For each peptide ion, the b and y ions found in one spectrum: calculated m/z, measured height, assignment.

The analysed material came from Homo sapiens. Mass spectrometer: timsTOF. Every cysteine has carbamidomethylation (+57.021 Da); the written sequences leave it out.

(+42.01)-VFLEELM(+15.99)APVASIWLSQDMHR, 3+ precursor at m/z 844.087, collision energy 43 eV
387.17: 58 "y6++"
443.22: 48 "y3"
443.71: 75 "y7++"
536.75: 50 "y8++"
558.25: 32 "y4"
593.30: 40 "y9++"
686.30: 26 "y5"
770.39: 43 "y13++"
773.34: 100 "y6"
805.91: 58 "y14++"
886.42: 36 "y7"
1072.50: 38 "y8"
1088.53: 62 "b9"
1185.58: 35 "y9"
1187.60: 29 "b10"
1272.62: 15 "y10"

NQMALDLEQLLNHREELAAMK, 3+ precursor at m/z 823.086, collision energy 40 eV
374.15: 49 "b3"
445.19: 30 "b4"
533.31: 21 "y5"
599.80: 45 "y10++"
712.89: 100 "y12++"
791.40: 99 "y7"
841.44: 100 "y14++"
903.45: 77 "b15++"
947.50: 70 "y8"
955.49: 73 "y16++"
1012.04: 25 "y17++"
1024.52: 73 "b17++"
1047.55: 71 "y18++"
1113.07: 81 "y19++"
1198.60: 49 "y10"

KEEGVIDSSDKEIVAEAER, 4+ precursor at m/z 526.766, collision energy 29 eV
304.16: 100 "y2"
387.19: 32 "b3"
504.24: 51 "y4"
543.28: 37 "b5"
575.28: 30 "y5"
594.79: 59 "b11++"
656.36: 53 "b6"
659.31: 82 "b12++"
674.35: 27 "y6"
715.85: 46 "b13++"
724.85: 54 "y13++"
771.39: 76 "b7"
916.47: 29 "y8"

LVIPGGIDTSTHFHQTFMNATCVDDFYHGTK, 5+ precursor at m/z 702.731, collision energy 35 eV
326.24: 43 "b3"
442.24: 70 "y4"
605.30: 100 "y5"
621.27: 56 "y10++"
867.40: 55 "y7"
982.43: 8 "y8"
1081.49: 16 "y9"

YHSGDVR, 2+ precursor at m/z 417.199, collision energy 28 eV
274.19: 100 "y2"
301.13: 77 "b2"
446.24: 69 "y4"
533.27: 69 "y5"
659.28: 81 "b6"
670.33: 59 "y6"

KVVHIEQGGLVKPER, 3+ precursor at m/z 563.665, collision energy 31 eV
401.21: 56 "y3"
417.75: 72 "b7++"
446.26: 81 "b8++"
464.30: 38 "b4"
529.31: 53 "y4"
531.31: 100 "b10++"
556.81: 42 "y10++"
613.35: 56 "y11++"
628.38: 45 "y5"
681.88: 75 "y12++"
706.42: 37 "b6"
731.41: 68 "y13++"
741.46: 14 "y6"
798.48: 41 "y7"
834.48: 59 "b7"
855.50: 59 "y8"
948.53: 35 "b9"
983.56: 35 "y9"
1061.61: 17 "b10"
1112.61: 33 "y10"

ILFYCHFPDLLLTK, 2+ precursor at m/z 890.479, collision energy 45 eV
361.24: 69 "y3"
537.31: 29 "b4"
697.34: 19 "b5"
799.49: 60 "y7"
834.40: 46 "b6"
981.47: 40 "b7"
1083.62: 12 "y9"
1193.54: 34 "b9"
1243.65: 27 "y10"
1306.63: 100 "b10"
1532.80: 24 "b12"

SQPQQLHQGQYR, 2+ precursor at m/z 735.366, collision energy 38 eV
216.10: 79 "b2"
441.21: 96 "b4"
651.32: 100 "y5"
682.35: 34 "b6"
788.38: 81 "y6"
819.41: 39 "b7"
901.46: 66 "y7"
1029.52: 49 "y8"
1132.55: 31 "b10"
1254.63: 95 "y10"

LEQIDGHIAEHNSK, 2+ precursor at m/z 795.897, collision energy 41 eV
348.19: 75 "y3"
371.19: 100 "b3"
484.28: 69 "b4"
485.25: 74 "y4"
614.29: 58 "y5"
685.33: 85 "y6"
793.38: 64 "b7"
798.41: 65 "y7"
935.47: 53 "y8"
977.51: 30 "b9"
992.49: 23 "y9"
1106.55: 40 "b10"

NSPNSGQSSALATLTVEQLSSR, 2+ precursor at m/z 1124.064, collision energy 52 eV
299.14: 64 "b3"
349.18: 87 "y3"
413.18: 75 "b4"
500.21: 87 "b5"
685.29: 57 "b7"
719.37: 42 "y6"
772.32: 58 "b8"
818.44: 31 "y7"
919.48: 100 "y8"
930.39: 27 "b10"
1032.57: 94 "y9"
1114.51: 65 "b12"
1133.62: 42 "y10"
1204.65: 41 "y11"

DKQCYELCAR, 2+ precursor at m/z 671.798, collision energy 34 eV
372.19: 100 "b3"
519.27: 46 "y4"
648.31: 54 "y5"
811.38: 43 "y6"
971.41: 46 "y7"
1099.47: 33 "y8"

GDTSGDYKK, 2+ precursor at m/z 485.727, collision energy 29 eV
275.21: 8 "y2"
361.14: 56 "b4"
438.27: 83 "y3"
553.30: 68 "y4"
610.32: 36 "y5"
696.25: 88 "b7"
697.35: 100 "y6"
798.40: 82 "y7"
913.43: 77 "y8"

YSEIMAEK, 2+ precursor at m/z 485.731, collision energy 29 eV
347.19: 52 "y3"
478.23: 100 "y4"
591.32: 65 "y5"
720.36: 41 "y6"
807.39: 76 "y7"
824.35: 22 "b7"

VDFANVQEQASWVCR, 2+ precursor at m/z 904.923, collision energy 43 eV
335.15: 65 "y2"
362.17: 32 "b3"
433.21: 47 "b4"
434.22: 62 "y3"
547.25: 100 "b5"
620.30: 31 "y4"
646.32: 24 "b6"
707.33: 70 "y5"
774.38: 27 "b7"
778.37: 44 "y6"
903.42: 39 "b8"
906.43: 73 "y7"
1031.48: 49 "b9"
1035.47: 44 "y8"
1102.52: 52 "b10"
1163.53: 79 "y9"
1262.59: 16 "y10"
1376.64: 33 "y11"
1447.67: 32 "y12"